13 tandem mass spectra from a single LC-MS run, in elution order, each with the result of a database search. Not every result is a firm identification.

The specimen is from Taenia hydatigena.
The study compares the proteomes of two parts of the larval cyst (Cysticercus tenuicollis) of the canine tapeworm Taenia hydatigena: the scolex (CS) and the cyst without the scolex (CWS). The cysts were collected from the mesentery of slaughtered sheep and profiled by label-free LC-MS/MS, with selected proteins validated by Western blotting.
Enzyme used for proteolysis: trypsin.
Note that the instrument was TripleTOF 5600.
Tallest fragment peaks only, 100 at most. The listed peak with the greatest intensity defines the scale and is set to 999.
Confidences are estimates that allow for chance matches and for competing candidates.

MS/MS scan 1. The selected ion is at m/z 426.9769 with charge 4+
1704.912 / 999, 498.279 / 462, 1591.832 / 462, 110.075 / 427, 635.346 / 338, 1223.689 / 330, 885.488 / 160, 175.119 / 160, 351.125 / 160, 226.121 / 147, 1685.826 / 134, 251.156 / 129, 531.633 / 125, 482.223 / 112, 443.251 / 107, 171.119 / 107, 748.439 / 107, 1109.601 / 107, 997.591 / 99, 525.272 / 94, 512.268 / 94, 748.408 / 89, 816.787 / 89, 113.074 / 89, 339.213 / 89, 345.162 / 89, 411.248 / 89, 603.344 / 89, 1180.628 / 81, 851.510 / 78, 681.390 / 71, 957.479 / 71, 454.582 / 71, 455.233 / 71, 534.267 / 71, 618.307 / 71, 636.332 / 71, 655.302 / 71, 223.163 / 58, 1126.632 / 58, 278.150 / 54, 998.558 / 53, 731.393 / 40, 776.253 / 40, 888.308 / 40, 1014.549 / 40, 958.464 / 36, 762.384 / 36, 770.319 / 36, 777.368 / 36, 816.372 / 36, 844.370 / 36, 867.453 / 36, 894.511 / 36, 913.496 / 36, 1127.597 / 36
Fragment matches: none
ID: no peptide assigned

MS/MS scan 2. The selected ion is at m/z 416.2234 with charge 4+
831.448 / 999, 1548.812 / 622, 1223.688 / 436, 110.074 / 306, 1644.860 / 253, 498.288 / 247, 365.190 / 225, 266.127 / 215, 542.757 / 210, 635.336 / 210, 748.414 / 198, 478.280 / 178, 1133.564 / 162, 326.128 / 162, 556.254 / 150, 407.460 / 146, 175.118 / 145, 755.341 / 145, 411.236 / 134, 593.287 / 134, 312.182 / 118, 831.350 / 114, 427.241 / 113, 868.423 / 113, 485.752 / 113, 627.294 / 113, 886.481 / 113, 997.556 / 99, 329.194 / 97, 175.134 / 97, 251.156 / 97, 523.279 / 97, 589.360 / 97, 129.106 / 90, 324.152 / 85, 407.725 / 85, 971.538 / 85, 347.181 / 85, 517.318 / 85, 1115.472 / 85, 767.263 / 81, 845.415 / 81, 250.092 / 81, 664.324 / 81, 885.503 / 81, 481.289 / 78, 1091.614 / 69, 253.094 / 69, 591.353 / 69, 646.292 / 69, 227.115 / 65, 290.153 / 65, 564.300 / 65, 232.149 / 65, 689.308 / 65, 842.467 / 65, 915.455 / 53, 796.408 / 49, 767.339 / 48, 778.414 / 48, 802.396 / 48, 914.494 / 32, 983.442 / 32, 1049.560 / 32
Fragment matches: y1+ +R = 175.118 | y2+ +H = 312.182 | y4+ +SV = 498.288 | y5+ +H = 635.336 | y6+ +L = 748.414 | y7+ +H = 885.503 | y10+ +PQI = 1223.688 | y13+ +GMH = 1548.812 | b6+ = 664.324 | b6-NH3++ = 324.152 | precursor++ = 831.448 | internal-GMH = 326.128 | H immonium = 110.074
ID: LGMHPQIHLHSVHR, fairly high, 95%

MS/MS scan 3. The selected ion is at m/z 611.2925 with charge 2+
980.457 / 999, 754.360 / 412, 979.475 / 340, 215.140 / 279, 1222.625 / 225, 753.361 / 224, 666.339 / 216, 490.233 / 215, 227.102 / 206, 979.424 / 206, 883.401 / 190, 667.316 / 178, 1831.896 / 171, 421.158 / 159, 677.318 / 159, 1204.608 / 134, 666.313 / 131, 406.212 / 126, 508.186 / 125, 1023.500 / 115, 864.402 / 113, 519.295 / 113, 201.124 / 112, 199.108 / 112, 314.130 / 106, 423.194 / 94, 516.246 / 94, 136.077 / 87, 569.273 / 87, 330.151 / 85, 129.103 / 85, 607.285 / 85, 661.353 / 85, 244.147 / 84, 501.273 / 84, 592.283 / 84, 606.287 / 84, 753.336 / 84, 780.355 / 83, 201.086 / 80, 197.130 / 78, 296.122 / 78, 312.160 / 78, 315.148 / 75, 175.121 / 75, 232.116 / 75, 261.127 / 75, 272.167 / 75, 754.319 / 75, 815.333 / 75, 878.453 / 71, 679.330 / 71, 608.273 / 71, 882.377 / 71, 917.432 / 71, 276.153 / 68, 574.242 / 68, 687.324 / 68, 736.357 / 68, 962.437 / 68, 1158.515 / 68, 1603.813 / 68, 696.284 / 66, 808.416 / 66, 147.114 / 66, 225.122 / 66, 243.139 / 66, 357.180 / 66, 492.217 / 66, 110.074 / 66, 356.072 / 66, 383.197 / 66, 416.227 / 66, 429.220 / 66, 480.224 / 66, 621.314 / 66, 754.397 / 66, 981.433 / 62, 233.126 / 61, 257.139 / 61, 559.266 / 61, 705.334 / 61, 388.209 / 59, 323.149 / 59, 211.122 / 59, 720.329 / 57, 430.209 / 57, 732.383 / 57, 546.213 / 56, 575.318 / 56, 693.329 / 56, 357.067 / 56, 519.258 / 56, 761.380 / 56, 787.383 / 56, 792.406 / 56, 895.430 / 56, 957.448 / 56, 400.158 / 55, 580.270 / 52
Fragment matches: y1+ +K = 147.114 | y3+ +C[Carbamidomethyl]V = 406.212 | y4+ +Y = 569.273 | y5+ +P = 666.339 | y6+ +S = 753.361 | y8+ +PE = 979.475 | y8++ = 490.233 | b2+ +EI = 243.139 | y1-H2O+ = 129.103 | y7-H2O+ = 864.402 | y8-NH3+ = 962.437 | b2-H2O+ = 225.122 | a2+ = 215.140 | Y immonium = 136.077
ID: EIPESPYC[Carbamidomethyl]VK, fairly high, 90%

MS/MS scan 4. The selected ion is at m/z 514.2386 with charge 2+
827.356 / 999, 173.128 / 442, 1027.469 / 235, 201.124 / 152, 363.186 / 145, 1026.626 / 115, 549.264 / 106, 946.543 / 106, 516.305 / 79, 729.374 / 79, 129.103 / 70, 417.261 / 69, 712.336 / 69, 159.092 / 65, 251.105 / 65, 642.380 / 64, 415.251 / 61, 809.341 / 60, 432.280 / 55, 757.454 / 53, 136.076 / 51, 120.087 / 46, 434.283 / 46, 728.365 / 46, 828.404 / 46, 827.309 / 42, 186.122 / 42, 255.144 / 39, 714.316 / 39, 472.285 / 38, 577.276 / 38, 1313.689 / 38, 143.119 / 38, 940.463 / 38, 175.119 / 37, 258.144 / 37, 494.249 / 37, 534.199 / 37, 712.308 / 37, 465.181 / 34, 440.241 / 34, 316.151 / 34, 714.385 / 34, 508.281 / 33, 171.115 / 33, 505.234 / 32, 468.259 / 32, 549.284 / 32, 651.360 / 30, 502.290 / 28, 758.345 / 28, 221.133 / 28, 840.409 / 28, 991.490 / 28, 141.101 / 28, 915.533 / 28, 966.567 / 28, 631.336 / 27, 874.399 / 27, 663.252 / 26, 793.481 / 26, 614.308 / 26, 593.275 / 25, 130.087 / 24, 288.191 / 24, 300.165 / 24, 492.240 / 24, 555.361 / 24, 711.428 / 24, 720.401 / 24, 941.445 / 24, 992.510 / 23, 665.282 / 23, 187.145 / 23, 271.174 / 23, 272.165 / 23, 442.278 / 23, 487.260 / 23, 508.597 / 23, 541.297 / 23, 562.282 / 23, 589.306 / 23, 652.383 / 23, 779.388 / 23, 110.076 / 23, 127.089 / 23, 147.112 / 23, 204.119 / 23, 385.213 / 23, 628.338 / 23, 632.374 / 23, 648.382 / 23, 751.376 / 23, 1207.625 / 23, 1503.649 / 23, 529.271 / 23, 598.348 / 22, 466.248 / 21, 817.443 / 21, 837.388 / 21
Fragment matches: y1+ +K = 147.112 | y3+ +SE = 363.186 | y4+ +W = 549.264 | y5+ +Y = 712.336 | y6+ +D = 827.356 | b2+ +SI = 201.124 | b3+ +D = 316.151 | b5+ +YW = 665.282 | y1-H2O+ = 129.103 | y1-NH3+ = 130.087 | y2-H2O+ = 258.144 | y6-H2O+ = 809.341 | a2+ = 173.128 | precursor-H2O++ = 505.234 | precursor+ = 1027.469 | Y immonium = 136.076 | W immonium = 159.092
ID: SIDYWSEK, medium, 80%

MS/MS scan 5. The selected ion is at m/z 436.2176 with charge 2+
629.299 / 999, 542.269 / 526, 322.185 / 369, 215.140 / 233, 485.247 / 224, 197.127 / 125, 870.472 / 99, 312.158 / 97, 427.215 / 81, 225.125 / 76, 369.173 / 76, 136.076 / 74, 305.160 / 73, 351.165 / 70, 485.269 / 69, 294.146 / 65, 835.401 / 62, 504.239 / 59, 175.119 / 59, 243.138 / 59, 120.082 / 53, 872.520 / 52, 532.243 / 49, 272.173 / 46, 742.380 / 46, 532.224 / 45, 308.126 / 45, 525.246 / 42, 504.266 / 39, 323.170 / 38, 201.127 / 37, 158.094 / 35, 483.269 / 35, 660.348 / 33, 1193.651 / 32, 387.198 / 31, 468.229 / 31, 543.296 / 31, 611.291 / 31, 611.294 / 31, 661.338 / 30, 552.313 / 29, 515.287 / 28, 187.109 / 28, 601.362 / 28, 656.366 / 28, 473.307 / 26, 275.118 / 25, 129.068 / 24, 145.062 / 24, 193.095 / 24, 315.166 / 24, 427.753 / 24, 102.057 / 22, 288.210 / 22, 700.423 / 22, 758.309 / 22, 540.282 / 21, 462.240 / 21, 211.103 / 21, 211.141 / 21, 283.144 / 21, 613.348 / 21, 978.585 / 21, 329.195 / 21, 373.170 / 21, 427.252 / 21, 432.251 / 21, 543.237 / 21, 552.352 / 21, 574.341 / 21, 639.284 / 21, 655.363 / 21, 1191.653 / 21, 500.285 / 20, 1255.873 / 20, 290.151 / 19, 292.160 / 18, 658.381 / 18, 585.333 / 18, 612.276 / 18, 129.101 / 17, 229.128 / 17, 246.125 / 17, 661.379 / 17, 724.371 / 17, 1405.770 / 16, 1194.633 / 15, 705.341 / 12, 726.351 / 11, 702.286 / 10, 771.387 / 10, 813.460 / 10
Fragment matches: y1+ +R = 175.119 | y2+ +F = 322.185 | y3+ +Y = 485.247 | y4+ +G = 542.269 | y5+ +S = 629.299 | y6+ +L = 742.380 | y1-NH3+ = 158.094 | y2-NH3+ = 305.160 | y4-NH3+ = 525.246 | y5-H2O+ = 611.294 | y5-NH3+ = 612.276 | y6-H2O+ = 724.371 | b2-H2O+ = 225.125 | b3-H2O+ = 312.158 | b4-H2O+ = 369.173 | b5-H2O+ = 532.243 | a1+ = 102.057 | a2+ = 215.140 | precursor-H2O++ = 427.215 | F immonium = 120.082 | Y immonium = 136.076
ID: ELSGYFR, high, 99%

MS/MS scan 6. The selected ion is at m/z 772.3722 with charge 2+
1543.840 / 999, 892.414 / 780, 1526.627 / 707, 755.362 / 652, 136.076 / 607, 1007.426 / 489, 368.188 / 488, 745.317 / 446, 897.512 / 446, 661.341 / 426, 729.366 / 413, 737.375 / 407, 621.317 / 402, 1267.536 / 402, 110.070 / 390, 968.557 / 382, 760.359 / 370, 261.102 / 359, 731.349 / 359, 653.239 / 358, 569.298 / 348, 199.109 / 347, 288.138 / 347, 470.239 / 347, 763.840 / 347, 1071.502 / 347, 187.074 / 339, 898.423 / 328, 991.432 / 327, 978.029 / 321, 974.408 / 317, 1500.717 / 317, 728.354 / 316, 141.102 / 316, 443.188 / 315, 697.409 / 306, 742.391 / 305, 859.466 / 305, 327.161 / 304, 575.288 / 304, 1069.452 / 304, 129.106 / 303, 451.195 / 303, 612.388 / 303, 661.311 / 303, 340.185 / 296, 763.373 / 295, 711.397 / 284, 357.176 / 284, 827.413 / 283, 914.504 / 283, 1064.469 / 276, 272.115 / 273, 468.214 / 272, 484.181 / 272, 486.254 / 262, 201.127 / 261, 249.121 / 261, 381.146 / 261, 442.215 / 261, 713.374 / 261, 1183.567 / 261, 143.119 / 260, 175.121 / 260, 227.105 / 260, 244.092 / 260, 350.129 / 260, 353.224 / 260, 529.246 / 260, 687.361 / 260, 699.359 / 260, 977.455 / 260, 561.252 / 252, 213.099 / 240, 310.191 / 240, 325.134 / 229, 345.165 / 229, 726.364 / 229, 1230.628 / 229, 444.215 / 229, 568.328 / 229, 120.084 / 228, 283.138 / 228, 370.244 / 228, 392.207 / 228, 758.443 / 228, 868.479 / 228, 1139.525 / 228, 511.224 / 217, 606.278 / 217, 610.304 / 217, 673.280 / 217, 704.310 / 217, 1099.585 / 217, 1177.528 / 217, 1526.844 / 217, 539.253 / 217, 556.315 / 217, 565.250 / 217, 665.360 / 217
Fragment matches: none
ID: unassigned

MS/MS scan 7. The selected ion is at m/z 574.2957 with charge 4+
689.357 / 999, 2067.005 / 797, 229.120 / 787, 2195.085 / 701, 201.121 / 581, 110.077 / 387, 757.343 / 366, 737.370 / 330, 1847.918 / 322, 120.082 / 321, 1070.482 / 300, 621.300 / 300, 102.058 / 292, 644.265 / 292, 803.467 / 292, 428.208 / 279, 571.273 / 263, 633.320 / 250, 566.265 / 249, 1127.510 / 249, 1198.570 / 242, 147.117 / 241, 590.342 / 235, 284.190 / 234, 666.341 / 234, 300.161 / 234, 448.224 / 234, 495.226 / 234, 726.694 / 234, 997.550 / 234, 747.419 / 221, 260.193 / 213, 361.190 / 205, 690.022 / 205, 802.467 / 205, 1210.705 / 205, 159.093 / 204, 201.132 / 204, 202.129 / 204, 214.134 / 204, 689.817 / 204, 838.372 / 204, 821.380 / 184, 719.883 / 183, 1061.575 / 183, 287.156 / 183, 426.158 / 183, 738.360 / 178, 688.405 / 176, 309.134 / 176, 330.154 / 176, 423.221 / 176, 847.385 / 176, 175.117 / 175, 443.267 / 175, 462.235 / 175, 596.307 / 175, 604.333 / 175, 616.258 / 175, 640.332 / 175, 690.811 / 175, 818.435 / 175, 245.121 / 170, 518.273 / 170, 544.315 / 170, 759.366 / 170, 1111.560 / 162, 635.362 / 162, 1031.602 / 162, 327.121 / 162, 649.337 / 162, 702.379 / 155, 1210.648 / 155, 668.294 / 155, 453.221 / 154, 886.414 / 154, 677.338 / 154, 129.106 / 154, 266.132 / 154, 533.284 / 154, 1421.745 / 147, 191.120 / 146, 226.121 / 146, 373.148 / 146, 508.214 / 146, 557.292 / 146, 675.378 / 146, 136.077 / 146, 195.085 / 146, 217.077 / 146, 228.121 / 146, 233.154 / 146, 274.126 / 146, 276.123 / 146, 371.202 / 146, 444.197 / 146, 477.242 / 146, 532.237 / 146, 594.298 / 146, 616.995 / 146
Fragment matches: y2+ +LK = 260.193 | y7+ = 802.467 | y10+ +DGH = 1111.560 | y10+++ = 371.202 | y11+ +V = 1210.648 | y14++ +AIV = 747.419 | y17+ +GC[Carbamidomethyl]H = 1847.918 | y19+++ +AF = 689.357 | y20+ +E = 2195.085 | b2+ +VE = 229.120 | b3+ +A = 300.161 | a2+ = 201.121 | internal-GC[Carbamidomethyl]HA = 426.158 | F immonium = 120.082
ID: VEAFGC[Carbamidomethyl]HAIVVDGHNVSEILK, medium, 65%

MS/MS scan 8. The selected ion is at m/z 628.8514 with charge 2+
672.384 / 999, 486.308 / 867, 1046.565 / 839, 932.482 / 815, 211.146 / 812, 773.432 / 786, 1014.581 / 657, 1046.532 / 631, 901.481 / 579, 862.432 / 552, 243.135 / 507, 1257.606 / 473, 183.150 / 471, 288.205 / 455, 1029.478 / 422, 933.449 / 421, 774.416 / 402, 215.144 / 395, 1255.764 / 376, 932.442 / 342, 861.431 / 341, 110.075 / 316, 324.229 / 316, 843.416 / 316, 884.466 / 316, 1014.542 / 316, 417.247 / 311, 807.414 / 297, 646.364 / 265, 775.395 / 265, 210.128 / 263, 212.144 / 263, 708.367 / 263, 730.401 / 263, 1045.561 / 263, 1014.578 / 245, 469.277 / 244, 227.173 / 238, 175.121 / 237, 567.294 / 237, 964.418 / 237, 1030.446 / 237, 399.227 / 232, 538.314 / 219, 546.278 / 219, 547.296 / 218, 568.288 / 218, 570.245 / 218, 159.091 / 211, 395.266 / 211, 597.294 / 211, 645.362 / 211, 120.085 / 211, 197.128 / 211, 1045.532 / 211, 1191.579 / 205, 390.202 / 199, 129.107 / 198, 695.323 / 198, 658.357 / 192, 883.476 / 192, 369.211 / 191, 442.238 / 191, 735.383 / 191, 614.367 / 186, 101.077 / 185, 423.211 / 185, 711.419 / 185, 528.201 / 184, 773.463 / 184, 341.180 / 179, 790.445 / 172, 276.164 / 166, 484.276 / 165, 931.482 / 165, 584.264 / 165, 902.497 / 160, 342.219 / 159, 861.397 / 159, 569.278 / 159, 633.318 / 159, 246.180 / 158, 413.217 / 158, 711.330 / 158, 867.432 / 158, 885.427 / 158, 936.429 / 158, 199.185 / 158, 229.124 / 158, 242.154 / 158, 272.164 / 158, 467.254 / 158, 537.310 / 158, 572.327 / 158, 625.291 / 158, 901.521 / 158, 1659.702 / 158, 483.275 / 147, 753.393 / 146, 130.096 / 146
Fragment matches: y1+ +R = 175.121 | y2+ +T = 276.164 | y4+ +PL = 486.308 | y5+ +W = 672.384 | y6+ +T = 773.432 | y7+ +Q = 901.481 | y8+ +L = 1014.578 | b2+ +EI = 243.135 | b4+ +LQ = 484.276 | y4-NH3+ = 469.277 | y7-H2O+ = 883.476 | y7-NH3+ = 884.466 | y7-H2O++ = 442.238 | b4-NH3+ = 467.254 | b5-NH3+ = 568.288 | b6-H2O+ = 753.393 | W immonium = 159.091
ID: EILQTWPLTR, high, 98%

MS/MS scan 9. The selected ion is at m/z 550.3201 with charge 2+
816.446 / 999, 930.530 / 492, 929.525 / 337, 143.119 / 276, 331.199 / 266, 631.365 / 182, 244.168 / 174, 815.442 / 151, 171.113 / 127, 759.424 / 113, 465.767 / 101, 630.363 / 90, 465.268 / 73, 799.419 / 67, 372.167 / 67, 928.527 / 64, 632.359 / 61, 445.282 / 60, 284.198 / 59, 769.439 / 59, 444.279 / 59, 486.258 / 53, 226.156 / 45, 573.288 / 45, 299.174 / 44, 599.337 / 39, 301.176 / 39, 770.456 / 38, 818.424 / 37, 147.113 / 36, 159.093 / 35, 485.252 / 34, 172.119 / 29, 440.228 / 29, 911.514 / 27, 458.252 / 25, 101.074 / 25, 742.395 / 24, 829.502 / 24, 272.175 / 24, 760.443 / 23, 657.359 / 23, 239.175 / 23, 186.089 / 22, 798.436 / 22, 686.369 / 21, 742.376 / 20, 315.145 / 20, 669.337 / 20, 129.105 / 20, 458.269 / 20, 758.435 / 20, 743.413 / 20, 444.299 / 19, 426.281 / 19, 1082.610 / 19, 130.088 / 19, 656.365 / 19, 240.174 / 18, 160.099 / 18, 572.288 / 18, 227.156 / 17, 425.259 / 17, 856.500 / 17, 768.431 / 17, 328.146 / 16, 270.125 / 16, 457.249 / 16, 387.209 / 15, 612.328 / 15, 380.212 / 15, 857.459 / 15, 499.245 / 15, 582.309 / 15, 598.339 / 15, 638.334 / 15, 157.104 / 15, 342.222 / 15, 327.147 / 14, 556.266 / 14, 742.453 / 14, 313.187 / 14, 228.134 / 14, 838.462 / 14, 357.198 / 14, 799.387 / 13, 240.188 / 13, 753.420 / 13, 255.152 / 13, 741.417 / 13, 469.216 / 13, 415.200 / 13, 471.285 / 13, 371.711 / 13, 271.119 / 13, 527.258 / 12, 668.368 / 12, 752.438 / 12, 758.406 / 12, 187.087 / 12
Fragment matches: y1+ +K = 147.113 | y2+ +P = 244.168 | y3+ +S = 331.199 | y4+ +I = 444.279 | y5+ +W = 630.363 | y7+ +GQ = 815.442 | y8+ +L = 928.527 | b2+ +GI = 171.113 | b3+ +L = 284.198 | y1-NH3+ = 130.088 | y2-H2O+ = 226.156 | y3-H2O+ = 313.187 | b6-NH3+ = 638.334 | a2+ = 143.119 | internal-LGQ = 299.174 | internal-GQW = 372.167 | internal-LGQW = 485.252 | W immonium = 159.093 | b2+ isotope = 172.119 | y5+ isotope = 631.365 | y7+ isotope = 816.446 | y8+ isotope = 929.525
ID: GILGQWISPK isolated at M+1, fairly high, 90%

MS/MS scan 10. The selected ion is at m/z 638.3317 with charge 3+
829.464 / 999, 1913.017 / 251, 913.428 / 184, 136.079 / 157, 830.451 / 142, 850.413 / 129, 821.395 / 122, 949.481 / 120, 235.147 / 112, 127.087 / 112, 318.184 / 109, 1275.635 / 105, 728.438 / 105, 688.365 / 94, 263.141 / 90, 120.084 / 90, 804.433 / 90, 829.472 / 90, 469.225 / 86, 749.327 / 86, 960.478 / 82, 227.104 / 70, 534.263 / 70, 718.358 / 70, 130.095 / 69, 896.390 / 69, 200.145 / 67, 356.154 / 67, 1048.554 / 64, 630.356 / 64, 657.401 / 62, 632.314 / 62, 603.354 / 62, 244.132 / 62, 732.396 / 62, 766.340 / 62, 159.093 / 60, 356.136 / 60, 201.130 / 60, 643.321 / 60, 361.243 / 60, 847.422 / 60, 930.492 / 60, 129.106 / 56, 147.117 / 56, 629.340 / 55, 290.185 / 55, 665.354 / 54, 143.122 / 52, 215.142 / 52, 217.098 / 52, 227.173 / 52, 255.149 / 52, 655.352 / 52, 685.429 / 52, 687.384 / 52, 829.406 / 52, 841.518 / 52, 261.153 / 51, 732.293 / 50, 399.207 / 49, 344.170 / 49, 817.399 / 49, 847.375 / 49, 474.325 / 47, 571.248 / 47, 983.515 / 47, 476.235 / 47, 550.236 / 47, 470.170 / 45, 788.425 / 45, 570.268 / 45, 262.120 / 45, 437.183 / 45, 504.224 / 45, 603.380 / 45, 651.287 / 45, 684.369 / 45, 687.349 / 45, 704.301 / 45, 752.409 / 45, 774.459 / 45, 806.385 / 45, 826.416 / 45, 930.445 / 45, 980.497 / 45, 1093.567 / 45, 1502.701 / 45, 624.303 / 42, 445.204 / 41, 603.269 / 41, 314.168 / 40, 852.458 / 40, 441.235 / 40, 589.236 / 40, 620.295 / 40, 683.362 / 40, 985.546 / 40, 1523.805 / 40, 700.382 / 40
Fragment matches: none
ID: no peptide assigned

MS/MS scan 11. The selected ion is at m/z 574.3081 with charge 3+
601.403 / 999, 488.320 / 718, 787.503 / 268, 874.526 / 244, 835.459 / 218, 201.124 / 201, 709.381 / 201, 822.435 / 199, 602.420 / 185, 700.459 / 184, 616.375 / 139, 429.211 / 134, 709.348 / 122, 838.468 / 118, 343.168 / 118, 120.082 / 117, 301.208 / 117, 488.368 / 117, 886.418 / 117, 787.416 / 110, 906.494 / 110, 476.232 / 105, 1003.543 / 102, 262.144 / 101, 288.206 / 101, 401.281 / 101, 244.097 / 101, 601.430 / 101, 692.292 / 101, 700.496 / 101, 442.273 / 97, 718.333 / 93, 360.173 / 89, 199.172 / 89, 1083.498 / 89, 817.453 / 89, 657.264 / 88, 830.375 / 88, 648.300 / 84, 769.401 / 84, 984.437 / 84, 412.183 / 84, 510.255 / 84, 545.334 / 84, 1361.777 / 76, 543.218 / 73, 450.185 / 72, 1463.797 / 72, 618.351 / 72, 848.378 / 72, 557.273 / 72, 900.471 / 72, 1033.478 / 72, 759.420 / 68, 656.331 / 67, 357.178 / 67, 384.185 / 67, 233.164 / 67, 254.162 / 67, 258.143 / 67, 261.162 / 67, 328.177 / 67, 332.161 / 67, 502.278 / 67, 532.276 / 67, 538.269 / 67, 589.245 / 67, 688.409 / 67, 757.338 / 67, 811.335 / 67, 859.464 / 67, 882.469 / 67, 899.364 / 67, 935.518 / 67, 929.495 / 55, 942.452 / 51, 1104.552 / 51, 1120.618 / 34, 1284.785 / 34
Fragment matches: none
ID: unknown

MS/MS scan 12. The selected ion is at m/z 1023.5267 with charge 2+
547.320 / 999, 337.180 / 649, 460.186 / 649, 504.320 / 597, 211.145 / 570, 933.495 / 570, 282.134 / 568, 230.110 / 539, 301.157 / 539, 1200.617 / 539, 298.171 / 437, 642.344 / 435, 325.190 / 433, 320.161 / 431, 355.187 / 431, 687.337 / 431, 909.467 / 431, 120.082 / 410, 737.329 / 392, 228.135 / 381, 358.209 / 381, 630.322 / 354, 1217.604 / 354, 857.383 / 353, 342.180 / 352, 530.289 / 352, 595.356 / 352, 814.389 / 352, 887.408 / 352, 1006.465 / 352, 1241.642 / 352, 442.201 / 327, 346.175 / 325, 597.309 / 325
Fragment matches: none
ID: no reliable match

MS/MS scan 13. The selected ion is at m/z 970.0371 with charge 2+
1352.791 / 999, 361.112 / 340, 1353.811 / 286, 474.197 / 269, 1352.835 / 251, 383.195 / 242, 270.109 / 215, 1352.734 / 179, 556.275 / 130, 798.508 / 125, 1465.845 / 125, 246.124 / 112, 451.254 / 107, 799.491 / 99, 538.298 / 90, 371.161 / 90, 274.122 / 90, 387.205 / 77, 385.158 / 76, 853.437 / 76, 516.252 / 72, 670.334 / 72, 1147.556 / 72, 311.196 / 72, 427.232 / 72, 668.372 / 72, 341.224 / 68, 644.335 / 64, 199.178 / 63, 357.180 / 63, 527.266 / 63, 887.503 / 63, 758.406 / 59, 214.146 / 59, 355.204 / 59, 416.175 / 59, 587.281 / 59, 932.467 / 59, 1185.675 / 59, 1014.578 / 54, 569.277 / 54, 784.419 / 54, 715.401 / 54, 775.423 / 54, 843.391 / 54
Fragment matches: y7+ = 798.508 | y9+ +TD = 1014.578 | y13+ = 1352.791 | y14+ +I = 1465.845 | b3+ +AEC[Carbamidomethyl] = 361.112 | b4+ +L = 474.197 | b5+ +I = 587.281 | y13-NH3++ = 668.372 | b5-H2O+ = 569.277
ID: AEC[Carbamidomethyl]LIPAGLTDLNALIVR, fairly high, 90%